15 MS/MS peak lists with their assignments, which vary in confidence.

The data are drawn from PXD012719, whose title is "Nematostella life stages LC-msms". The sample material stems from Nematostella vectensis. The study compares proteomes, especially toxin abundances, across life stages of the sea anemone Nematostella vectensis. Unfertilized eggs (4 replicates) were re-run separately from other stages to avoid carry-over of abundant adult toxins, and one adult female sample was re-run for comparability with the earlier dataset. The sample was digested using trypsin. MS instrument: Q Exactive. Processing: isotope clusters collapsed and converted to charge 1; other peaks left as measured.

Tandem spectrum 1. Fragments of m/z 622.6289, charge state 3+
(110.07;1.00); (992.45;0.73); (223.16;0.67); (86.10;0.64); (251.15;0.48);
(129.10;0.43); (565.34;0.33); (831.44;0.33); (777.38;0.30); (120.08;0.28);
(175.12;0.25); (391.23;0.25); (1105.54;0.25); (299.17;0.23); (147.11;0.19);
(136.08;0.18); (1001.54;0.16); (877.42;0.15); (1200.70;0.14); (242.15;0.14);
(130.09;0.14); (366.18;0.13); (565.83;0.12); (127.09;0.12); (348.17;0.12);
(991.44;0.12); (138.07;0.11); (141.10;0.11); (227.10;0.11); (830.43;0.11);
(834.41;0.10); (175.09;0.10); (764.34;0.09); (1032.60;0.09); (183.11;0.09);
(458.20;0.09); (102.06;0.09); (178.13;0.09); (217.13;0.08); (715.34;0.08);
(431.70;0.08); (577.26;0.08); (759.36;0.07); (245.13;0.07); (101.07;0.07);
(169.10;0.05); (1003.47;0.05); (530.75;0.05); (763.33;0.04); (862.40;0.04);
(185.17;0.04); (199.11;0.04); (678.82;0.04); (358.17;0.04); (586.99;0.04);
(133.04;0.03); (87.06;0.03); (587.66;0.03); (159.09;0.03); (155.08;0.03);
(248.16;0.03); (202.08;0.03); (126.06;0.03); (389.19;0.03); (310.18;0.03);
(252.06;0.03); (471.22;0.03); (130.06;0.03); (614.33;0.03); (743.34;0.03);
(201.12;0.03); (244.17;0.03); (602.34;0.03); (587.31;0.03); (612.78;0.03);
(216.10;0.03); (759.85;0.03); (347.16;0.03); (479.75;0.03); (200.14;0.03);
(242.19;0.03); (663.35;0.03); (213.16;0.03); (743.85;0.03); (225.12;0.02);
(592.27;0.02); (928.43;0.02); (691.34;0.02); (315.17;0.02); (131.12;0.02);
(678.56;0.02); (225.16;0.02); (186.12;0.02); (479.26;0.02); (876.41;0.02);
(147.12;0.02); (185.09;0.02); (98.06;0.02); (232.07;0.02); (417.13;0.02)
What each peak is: {"147.11": "y1+", "777.38": "y7+", "389.19": "y7++", "1003.47": "y9+", "458.20": "b4+", "715.34": "b6+", "358.17": "b6++", "862.40": "b7+", "431.70": "b7++", "759.85": "b13++", "129.10": "y1-H2O+", "130.09": "y1-NH3+", "200.14": "y2-H2O+", "201.12": "y2-NH3+", "834.41": "a7+", "102.06": "imm E", "120.08": "imm F"}
Candidates:
  REGDKEFPEPFADEAK isolated at M+1 | likely

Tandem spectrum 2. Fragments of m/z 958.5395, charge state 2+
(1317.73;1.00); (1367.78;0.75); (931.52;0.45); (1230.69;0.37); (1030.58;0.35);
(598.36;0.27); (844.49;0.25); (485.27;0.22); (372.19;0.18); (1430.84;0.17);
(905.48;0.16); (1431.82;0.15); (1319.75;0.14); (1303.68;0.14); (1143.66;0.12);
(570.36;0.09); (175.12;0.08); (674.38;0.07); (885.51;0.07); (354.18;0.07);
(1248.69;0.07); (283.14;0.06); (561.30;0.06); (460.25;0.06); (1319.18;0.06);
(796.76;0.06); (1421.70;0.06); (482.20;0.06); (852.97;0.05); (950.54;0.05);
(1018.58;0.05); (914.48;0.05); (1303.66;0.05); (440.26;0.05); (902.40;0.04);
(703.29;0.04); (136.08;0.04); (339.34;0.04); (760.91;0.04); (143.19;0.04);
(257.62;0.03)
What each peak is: {"175.12": "y1+", "460.25": "y4+", "561.30": "y5+", "674.38": "y6+", "844.49": "y8+", "931.52": "y9+", "1030.58": "y10+", "1143.66": "y11+", "1230.69": "y12+", "1317.73": "y13+", "1430.84": "y14+", "372.19": "b4+", "485.27": "b5+", "598.36": "b6+", "885.51": "b9+", "914.48": "y9-NH3+", "354.18": "b4-H2O+", "570.36": "a6+"}
Candidates:
  AGKDLISSLVSGLLTIGDR isolated at M+1 | very likely
Bond coverage: 12 of 18
Protein: ATP-citrate synthase (NEMVEDRAFT_v1g211386, A7SFA3)

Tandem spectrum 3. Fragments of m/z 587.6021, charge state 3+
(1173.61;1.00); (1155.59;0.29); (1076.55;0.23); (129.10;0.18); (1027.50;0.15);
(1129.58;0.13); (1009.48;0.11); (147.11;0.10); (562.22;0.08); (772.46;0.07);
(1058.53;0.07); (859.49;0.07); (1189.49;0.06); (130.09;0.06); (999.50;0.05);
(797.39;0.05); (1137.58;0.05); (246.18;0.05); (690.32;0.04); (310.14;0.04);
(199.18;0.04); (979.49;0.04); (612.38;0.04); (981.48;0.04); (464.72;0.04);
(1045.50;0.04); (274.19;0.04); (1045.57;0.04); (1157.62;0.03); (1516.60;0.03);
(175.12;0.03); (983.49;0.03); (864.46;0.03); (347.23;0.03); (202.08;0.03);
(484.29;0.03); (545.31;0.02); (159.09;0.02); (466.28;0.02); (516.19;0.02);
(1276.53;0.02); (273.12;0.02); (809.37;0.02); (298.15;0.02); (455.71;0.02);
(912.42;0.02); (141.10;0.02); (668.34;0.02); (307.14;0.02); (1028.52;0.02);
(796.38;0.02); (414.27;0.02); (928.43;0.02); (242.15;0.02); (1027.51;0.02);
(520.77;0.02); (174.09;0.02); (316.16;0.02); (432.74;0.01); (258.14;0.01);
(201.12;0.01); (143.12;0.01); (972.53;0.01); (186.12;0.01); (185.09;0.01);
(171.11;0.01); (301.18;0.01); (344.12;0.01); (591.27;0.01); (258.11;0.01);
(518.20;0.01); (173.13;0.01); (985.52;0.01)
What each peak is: {"147.11": "y1+", "307.14": "y2+", "591.27": "y4+", "1189.49": "y10+", "1276.53": "y11+", "129.10": "y1-H2O+", "130.09": "y1-NH3+", "1516.60": "y13-NH3+", "199.18": "a2+"}
Candidates:
  ILQESPADEDAFHC[Carbamidomethyl]K isolated at M+1 | likely

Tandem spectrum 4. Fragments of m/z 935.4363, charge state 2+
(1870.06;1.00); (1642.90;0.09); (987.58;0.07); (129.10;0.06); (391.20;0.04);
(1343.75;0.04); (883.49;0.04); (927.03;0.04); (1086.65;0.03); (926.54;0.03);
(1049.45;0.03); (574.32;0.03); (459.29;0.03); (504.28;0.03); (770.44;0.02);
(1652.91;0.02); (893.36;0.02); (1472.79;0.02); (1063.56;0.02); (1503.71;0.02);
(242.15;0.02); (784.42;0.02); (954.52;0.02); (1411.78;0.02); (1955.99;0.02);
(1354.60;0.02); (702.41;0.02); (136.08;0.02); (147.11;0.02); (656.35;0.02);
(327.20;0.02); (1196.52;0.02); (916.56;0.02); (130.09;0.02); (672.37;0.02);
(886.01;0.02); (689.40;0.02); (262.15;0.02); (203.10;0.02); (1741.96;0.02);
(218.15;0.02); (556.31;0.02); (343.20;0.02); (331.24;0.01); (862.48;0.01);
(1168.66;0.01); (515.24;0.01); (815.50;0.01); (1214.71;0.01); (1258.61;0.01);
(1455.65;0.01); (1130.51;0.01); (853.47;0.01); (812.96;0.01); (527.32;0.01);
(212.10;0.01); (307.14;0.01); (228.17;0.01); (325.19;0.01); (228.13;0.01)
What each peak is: {"147.11": "y1+", "218.15": "y2+", "893.36": "y9+", "1049.45": "y11+", "1196.52": "y12+", "1354.60": "y14+", "1455.65": "y15+", "242.15": "b2+", "343.20": "b3+", "129.10": "y1-H2O+", "130.09": "y1-NH3+", "325.19": "b3-H2O+"}
Candidates:
  LQTATSAFGVGGDEMDAAK isolated at M+1 | very likely
Bond coverage: 9 of 18
Protein: Uncharacterized protein (NEMVEDRAFT_v1g196670, A7RG19)

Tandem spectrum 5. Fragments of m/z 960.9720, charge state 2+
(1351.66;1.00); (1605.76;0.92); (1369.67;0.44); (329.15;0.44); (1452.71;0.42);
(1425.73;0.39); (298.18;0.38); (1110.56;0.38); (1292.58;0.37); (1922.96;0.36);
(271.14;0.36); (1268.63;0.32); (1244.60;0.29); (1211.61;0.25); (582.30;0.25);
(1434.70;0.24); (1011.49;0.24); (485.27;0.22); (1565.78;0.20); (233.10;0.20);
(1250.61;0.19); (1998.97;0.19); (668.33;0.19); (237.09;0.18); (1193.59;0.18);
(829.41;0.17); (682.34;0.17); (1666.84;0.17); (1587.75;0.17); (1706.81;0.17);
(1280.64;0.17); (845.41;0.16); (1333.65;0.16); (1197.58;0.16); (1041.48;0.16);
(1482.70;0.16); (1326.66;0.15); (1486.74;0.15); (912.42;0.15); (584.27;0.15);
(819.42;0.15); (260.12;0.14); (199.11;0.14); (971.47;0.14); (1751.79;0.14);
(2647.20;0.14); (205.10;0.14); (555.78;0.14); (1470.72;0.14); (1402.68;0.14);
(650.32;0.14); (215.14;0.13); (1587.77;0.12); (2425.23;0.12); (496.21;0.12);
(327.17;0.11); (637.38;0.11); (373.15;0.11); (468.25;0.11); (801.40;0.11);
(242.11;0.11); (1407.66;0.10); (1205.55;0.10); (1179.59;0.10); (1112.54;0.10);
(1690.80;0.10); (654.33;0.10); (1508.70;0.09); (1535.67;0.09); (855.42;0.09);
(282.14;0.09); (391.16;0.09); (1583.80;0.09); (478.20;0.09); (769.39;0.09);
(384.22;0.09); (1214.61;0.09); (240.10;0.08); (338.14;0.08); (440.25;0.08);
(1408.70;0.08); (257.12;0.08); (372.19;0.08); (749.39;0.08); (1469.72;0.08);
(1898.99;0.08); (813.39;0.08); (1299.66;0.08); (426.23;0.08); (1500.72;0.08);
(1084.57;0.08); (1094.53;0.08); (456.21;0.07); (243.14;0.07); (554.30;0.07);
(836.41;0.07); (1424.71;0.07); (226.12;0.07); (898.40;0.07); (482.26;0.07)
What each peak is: {"237.09": "y2+", "338.14": "y3+", "496.21": "y5+", "845.41": "y8+", "1244.60": "y12+", "1407.66": "y13+", "1508.70": "y14+", "1605.76": "y15+", "1706.81": "y16+", "215.14": "b2+", "1326.66": "b12+", "1425.73": "b13+", "1583.80": "b15+", "391.16": "y4-H2O+", "478.20": "y5-H2O+", "1587.75": "y15-H2O+", "298.18": "b3-H2O+", "1408.70": "b13-NH3+", "1565.78": "b15-H2O+", "1666.84": "b16-H2O+", "242.11": "internal-SAT-H2O", "260.12": "internal-SAT"}
Candidates:
  LTTPTYGDLNHLVSATMS | near certain
Bond coverage: 10 of 17

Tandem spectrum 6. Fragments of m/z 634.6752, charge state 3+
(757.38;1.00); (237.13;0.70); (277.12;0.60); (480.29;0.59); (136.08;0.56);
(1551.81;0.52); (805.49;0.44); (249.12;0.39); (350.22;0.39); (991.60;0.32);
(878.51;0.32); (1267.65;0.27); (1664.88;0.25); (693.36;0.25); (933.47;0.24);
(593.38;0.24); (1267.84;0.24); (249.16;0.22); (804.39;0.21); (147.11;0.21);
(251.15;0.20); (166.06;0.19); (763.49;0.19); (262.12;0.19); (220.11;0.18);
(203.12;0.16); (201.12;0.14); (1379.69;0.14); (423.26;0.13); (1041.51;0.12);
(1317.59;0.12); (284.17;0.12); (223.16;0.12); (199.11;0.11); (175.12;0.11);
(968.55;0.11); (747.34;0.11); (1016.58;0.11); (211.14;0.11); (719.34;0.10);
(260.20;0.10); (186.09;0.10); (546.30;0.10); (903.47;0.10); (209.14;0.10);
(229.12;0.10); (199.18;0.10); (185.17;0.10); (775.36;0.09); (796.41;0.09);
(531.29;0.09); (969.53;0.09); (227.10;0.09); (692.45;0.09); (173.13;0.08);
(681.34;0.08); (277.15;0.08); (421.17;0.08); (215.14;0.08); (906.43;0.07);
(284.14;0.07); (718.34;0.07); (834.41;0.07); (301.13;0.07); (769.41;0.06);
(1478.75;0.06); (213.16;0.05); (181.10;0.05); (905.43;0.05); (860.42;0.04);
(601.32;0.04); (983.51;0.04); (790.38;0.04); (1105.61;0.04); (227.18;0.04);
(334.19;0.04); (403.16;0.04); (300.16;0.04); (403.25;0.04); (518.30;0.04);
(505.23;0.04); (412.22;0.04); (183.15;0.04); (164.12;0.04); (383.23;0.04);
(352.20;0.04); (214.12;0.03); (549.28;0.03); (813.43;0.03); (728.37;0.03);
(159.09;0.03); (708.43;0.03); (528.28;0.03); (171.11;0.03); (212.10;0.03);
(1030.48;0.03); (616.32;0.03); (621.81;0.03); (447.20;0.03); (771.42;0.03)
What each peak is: {"147.11": "y1+", "260.20": "y2+", "423.26": "y3+", "708.43": "y6+", "805.49": "y7+", "403.25": "y7++", "968.55": "y8+", "1105.61": "y9+", "1551.81": "y12+", "1664.88": "y13+", "601.32": "y14+++", "237.13": "b2+", "350.22": "b3+", "796.41": "b6+", "933.47": "b7+", "1379.69": "b11+", "1478.75": "b12+", "681.34": "b11-H2O++", "209.14": "a2+", "383.23": "internal-PSVV", "447.20": "internal-PWY", "546.30": "internal-PSVVY", "136.08": "imm Y", "159.09": "imm W"}
Candidates:
  VHLPWYHYPSVVYIK isolated at M+1 | near certain
Bond coverage: 11 of 14
Protein: MPN domain-containing protein (NEMVEDRAFT_v1g185061, A7S335)

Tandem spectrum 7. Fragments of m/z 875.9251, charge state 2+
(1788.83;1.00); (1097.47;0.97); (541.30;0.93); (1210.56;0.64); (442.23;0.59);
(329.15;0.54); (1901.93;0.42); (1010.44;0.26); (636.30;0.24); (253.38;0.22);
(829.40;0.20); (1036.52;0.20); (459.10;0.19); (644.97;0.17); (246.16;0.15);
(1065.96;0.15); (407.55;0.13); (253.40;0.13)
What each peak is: {"246.16": "y2+", "636.30": "y5+", "1010.44": "y8+", "1097.47": "y9+", "1210.56": "y10+", "329.15": "b3+", "442.23": "b4+", "541.30": "b5+"}
Candidates:
  [Carbamyl]-AVDLVLSC[Carbamidomethyl]VDNFEAR | very likely
Bond coverage: 7 of 14
Protein: Ubiquitin-like modifier-activating enzyme 5 (NEMVEDRAFT_v1g189522, A7SGA5)

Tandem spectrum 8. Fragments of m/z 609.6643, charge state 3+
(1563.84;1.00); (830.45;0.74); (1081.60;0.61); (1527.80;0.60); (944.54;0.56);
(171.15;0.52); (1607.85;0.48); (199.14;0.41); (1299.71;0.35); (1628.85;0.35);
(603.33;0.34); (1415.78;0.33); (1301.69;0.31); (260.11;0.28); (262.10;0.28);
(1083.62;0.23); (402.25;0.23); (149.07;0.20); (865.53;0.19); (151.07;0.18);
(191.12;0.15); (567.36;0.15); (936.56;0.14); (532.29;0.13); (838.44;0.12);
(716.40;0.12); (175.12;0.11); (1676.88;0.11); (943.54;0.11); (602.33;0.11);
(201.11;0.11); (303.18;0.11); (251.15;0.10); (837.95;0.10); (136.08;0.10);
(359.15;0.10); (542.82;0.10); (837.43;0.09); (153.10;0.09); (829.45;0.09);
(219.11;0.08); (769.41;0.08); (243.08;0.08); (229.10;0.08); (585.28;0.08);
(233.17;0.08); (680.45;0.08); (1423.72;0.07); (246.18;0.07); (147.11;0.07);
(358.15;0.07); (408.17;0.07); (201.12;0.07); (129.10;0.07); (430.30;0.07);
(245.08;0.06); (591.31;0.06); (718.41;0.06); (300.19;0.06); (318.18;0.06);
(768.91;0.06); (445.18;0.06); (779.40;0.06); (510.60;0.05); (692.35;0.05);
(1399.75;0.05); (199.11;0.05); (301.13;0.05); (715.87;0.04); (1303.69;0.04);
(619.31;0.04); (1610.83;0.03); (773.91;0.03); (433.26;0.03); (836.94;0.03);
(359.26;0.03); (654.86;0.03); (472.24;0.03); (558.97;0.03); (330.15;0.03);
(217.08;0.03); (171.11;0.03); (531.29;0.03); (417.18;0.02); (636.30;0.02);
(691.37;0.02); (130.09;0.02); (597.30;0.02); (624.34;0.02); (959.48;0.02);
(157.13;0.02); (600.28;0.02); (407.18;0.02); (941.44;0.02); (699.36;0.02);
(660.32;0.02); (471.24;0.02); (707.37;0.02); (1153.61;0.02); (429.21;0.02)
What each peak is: {"147.11": "y1+", "246.18": "y2+", "359.26": "y3+", "430.30": "y4+", "567.36": "y5+", "680.45": "y6+", "865.53": "y8+", "433.26": "y8++", "936.56": "y9+", "1299.71": "y12+", "715.87": "y13++", "1527.80": "y14+", "1628.85": "y15+", "199.14": "b2+", "300.19": "b3+", "129.10": "y1-H2O+", "130.09": "y1-NH3+", "1610.83": "y15-H2O+", "597.30": "b6-H2O+", "171.15": "a2+", "330.15": "internal-TPM", "417.18": "internal-TPMS", "429.21": "internal-VTPM", "445.18": "internal-PMSE"}
Candidates:
  VVTPMSEFAGQIHAIVK | near certain
Bond coverage: 12 of 16
Protein: Vitellogenin (NEMVEDRAFT_v1g205229, A7S177)

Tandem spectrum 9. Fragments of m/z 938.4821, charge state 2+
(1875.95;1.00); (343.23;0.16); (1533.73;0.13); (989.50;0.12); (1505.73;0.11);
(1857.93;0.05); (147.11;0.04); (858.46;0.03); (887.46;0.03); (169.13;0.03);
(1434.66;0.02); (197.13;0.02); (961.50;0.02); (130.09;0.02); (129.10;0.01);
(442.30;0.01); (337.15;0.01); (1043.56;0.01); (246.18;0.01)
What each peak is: {"147.11": "y1+", "246.18": "y2+", "343.23": "y3+", "442.30": "y4+", "887.46": "y8+", "858.46": "b9+", "989.50": "b10+", "1434.66": "b14+", "1533.73": "b15+", "129.10": "y1-H2O+", "130.09": "y1-NH3+", "961.50": "a10+", "1505.73": "a15+", "1875.95": "parent+"}
Candidates:
  RFLGAAGNAMPTSC[Carbamidomethyl]VPVK | very likely
Bond coverage: 6 of 17

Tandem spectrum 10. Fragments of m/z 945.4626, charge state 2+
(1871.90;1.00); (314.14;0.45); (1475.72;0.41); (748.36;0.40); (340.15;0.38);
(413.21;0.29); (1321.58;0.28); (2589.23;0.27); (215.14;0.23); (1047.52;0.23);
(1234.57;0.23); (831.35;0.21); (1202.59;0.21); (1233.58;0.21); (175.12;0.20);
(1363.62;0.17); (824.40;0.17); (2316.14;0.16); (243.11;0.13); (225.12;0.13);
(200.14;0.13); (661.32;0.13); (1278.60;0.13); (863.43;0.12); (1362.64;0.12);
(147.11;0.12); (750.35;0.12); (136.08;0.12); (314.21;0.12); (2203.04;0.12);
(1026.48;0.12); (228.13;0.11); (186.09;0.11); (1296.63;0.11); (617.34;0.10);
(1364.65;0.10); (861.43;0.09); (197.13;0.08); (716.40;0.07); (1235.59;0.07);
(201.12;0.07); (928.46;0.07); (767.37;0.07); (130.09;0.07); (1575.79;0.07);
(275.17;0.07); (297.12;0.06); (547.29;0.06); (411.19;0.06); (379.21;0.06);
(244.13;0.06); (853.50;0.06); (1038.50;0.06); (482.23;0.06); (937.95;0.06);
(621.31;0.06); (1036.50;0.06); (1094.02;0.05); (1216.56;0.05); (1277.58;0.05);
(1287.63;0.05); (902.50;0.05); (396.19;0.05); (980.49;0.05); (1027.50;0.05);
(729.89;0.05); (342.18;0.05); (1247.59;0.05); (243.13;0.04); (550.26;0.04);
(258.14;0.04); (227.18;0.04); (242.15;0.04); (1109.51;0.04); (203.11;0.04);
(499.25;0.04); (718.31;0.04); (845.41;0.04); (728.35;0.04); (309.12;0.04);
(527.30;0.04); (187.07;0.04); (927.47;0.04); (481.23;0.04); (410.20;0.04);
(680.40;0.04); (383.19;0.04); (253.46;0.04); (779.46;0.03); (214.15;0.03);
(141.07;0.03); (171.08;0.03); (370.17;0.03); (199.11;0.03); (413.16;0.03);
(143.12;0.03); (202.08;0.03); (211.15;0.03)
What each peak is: {"147.11": "y1+", "550.26": "y5+", "621.31": "y6+", "750.35": "y7+", "1277.58": "y11+", "824.40": "y15++", "242.15": "b2+", "499.25": "b5+", "863.43": "b8+", "1026.48": "b9+", "130.09": "y1-NH3+", "225.12": "b2-NH3+", "340.15": "b3-NH3+", "410.20": "b4-H2O+", "411.19": "b4-NH3+", "481.23": "b5-H2O+", "482.23": "b5-NH3+", "845.41": "b8-H2O+", "214.15": "a2+", "136.08": "imm Y"}
Candidates:
  QLDAAINHYIEAGC[Carbamidomethyl]SVK isolated at M+1 | near certain
Bond coverage: 9 of 16
Protein: Intraflagellar transport protein 172 homolog (NEMVEDRAFT_v1g169781, A7SES7)

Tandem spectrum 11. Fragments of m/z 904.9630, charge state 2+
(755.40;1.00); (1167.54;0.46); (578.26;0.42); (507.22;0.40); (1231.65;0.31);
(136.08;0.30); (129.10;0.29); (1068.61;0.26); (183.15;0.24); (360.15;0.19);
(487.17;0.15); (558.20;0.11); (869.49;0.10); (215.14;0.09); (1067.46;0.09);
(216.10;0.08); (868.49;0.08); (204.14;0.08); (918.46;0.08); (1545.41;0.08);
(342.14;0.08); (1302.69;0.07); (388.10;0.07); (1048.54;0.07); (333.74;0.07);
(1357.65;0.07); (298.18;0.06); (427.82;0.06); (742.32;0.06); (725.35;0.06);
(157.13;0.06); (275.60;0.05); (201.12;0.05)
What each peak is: {"204.14": "y2+", "755.40": "y8+", "868.49": "y9+", "1068.61": "y11+", "1231.65": "y12+", "1302.69": "y13+", "360.15": "b3+", "507.22": "b4+", "578.26": "b5+", "129.10": "y1-H2O+", "342.14": "b3-H2O+", "216.10": "internal-SQ", "136.08": "imm Y"}
Candidates:
  [Carbamyl]-TSQFAYSLLPNSGPVGK | toss-up

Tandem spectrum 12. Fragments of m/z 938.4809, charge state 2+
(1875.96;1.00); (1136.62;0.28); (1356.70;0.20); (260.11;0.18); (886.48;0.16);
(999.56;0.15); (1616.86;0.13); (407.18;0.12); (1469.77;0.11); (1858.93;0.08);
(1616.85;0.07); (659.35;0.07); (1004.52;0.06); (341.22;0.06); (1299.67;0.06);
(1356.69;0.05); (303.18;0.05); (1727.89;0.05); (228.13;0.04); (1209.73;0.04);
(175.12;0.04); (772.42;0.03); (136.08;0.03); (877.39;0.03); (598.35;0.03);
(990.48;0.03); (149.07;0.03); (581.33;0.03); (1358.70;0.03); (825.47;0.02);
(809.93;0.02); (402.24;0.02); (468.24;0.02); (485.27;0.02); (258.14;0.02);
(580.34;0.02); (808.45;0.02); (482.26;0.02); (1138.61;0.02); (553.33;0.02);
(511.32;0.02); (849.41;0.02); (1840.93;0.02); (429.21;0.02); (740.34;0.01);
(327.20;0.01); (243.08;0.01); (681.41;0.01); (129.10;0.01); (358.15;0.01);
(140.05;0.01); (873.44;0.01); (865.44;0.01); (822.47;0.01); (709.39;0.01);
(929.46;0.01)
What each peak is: {"175.12": "y1+", "303.18": "y3+", "402.24": "y4+", "659.35": "y6+", "772.42": "y7+", "886.48": "y8+", "999.56": "y9+", "1136.62": "y10+", "1299.67": "y11+", "1356.70": "y12+", "1469.77": "y13+", "1616.86": "y14+", "260.11": "b2+", "407.18": "b3+", "740.34": "b6+", "877.39": "b7+", "990.48": "b8+", "1727.89": "y15-NH3+", "243.08": "b2-NH3+", "929.46": "parent-H2O++", "1875.96": "parent+", "228.13": "internal-LN", "341.22": "internal-LNI", "358.15": "internal-GYH", "136.08": "imm Y"}
Candidates:
  MQFLGYHLNIAE[Carbamidomethyl]VGAR | likely

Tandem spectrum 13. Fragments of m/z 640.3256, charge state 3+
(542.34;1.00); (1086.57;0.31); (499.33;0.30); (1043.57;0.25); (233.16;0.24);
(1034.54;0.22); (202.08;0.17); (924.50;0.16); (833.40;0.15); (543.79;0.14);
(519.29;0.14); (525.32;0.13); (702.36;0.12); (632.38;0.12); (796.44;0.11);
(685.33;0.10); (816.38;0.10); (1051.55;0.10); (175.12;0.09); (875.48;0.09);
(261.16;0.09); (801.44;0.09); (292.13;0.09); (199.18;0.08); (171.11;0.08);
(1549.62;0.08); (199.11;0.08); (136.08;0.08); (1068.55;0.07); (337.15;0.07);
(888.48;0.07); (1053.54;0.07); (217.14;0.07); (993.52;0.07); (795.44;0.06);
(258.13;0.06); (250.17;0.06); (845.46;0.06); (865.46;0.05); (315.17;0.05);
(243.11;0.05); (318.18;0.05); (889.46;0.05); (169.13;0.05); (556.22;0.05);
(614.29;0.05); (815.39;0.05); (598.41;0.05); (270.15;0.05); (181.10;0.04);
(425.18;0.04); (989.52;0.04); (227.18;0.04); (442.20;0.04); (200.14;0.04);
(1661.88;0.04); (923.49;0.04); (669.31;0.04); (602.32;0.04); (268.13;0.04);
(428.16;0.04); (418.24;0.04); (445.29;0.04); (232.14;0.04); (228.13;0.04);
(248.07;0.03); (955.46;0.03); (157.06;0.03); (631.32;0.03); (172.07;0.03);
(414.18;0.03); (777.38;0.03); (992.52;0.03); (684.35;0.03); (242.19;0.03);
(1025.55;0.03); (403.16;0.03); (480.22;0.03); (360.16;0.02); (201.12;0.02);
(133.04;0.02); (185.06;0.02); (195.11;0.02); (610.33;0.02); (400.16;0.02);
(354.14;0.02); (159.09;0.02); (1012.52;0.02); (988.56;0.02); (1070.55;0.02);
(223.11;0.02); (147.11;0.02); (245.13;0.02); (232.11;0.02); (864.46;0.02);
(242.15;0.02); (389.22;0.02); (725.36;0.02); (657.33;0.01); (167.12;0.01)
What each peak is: {"175.12": "y1+", "445.29": "y3+", "542.34": "y4+", "801.44": "y6+", "888.48": "y7+", "989.52": "y8+", "1086.57": "y9+", "543.79": "y9++", "261.16": "b2+", "318.18": "b3+", "389.22": "b4+", "631.32": "b7+", "702.36": "b8+", "833.40": "b9+", "525.32": "y4-NH3+", "1068.55": "y9-H2O+", "614.29": "b7-NH3+", "684.35": "b8-H2O+", "685.33": "b8-NH3+", "815.39": "b9-H2O+", "816.38": "b9-NH3+", "233.16": "a2+", "171.11": "internal-LG", "172.07": "internal-GN", "181.10": "internal-PT-H2O", "199.11": "internal-PT", "242.15": "internal-LGA", "243.11": "internal-AGN", "248.07": "internal-SC[Carbamidomethyl]", "414.18": "internal-NAMP", "133.04": "imm C(cam)"}
Candidates:
  FLGAAGNAMPTSC[Carbamidomethyl]VPVK[Carbamyl]R | very likely
Bond coverage: 12 of 17

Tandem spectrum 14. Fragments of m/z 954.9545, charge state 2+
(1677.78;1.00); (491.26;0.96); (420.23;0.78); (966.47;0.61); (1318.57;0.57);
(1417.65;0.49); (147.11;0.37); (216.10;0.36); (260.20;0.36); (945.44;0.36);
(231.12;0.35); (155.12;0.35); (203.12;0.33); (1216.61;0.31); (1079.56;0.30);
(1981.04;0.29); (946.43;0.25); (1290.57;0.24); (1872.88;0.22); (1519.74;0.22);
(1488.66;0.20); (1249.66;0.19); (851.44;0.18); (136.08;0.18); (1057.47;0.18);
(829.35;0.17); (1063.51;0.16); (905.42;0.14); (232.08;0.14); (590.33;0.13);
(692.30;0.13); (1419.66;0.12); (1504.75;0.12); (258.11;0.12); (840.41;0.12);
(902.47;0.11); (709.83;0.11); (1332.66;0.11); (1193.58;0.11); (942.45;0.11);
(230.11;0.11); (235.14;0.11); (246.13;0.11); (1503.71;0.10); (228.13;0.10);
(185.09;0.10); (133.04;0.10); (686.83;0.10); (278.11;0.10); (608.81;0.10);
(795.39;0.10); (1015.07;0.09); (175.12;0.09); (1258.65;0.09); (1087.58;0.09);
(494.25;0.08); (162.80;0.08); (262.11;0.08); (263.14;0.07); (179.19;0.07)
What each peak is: {"147.11": "y1+", "260.20": "y2+", "420.23": "y3+", "491.26": "y4+", "590.33": "y5+", "851.44": "y7+", "966.47": "y8+", "1079.56": "y9+", "1216.61": "y10+", "608.81": "y10++", "709.83": "y12++", "1519.74": "y13+", "1677.78": "y15+", "231.12": "b2+", "692.30": "b7+", "829.35": "b8+", "942.45": "b9+", "1057.47": "b10+", "1318.57": "b12+", "1417.65": "b13+", "1488.66": "b14+", "203.12": "a2+", "1290.57": "a12+", "945.44": "parent-H2O++", "232.08": "internal-AC[Carbamidomethyl]", "133.04": "imm C(cam)"}
Candidates:
  VMGTTSDHIDNFVAC[Carbamidomethyl]LK isolated at M+1 | near certain
Bond coverage: 12 of 16
Protein: Pyridoxal-dependent decarboxylase domain-containing protein 1 (NEMVEDRAFT_v1g222446, A7T539)

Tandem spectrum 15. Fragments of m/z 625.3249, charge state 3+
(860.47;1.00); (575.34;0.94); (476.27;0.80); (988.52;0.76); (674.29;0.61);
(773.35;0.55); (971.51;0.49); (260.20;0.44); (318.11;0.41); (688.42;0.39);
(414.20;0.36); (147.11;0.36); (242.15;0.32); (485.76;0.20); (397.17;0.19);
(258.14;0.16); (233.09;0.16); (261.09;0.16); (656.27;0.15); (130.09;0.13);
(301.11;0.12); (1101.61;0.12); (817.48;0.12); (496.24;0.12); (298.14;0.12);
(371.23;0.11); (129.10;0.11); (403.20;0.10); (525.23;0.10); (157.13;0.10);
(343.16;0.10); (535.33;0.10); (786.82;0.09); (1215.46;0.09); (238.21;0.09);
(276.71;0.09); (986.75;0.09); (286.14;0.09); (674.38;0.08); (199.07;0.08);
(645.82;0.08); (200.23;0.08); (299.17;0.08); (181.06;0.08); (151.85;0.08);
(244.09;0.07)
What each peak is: {"147.11": "y1+", "260.20": "y2+", "476.27": "y4+", "575.34": "y5+", "688.42": "y6+", "860.47": "y7+", "1101.61": "y9+", "261.09": "b2+", "318.11": "b3+", "674.29": "b6+", "773.35": "b7+", "129.10": "y1-H2O+", "130.09": "y1-NH3+", "371.23": "y3-H2O+", "971.51": "y8-NH3+", "485.76": "y8-H2O++", "656.27": "b6-H2O+", "233.09": "a2+", "242.15": "internal-LQ", "244.09": "internal-QD", "258.14": "internal-D[Carbamidomethyl]I-CO", "286.14": "internal-D[Carbamidomethyl]I", "299.17": "internal-GLQ", "301.11": "internal-QD[Carbamidomethyl]", "343.16": "internal-QDV", "414.20": "internal-IQD[Carbamidomethyl]"}
Candidates:
  MEGLQDVIQD[Carbamidomethyl]IVSEIK | very likely
Bond coverage: 10 of 15
Protein: Vitellogenin (NEMVEDRAFT_v1g205229, A7S177)